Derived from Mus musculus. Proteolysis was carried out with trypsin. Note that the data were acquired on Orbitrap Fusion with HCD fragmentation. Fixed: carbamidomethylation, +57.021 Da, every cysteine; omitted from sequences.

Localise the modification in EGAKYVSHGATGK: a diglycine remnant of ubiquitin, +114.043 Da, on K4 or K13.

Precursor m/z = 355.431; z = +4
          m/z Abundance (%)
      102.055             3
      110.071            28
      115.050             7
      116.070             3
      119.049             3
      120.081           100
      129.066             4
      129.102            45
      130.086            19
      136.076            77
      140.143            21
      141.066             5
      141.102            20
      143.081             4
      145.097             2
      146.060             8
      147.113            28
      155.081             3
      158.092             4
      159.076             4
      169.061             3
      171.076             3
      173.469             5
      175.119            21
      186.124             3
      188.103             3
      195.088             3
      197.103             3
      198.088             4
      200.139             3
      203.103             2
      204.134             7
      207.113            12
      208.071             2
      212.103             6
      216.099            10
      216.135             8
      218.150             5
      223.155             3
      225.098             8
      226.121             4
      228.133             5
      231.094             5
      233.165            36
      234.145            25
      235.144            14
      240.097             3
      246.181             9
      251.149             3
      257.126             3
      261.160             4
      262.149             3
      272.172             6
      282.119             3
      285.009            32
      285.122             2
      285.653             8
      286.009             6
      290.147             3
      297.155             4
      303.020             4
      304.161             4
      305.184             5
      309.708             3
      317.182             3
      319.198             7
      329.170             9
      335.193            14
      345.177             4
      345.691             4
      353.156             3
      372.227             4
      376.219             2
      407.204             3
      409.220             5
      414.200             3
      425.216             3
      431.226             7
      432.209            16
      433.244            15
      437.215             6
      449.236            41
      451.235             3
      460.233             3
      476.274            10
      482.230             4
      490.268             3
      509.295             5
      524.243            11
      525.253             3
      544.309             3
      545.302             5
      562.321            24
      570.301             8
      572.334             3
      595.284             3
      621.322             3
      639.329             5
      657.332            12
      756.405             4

Checked against y1 at 147.113, y5 at 433.244 and y7 at 657.332: K4 fits, no fit for K13. Site = K4; peptide = EGAK[GG]YVSHGATGK.

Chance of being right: 99%
Peak identities:
- a1, 102.055
- imm. H, 110.071
- y1-H2O, 129.102
- y1-NH3, 130.086
- imm. Y, 136.076
- y1, 147.113
- a2, 159.076
- b2-H2O, 169.061
- y2-H2O, 186.124
- y2, 204.134
- b3-H2O, 240.097
- int SHG, 282.119
- y6++, 285.653
- y3, 305.184
- y7++, 329.170
- int SHGA, 353.156
- y4, 376.219
- b7++, 425.216
- y5, 433.244
- y9-H2O++, 451.235
- y9++, 460.233
- b4-H2O, 482.230
- y6, 570.301
- y7-H2O, 639.329
- y7, 657.332
- y8, 756.405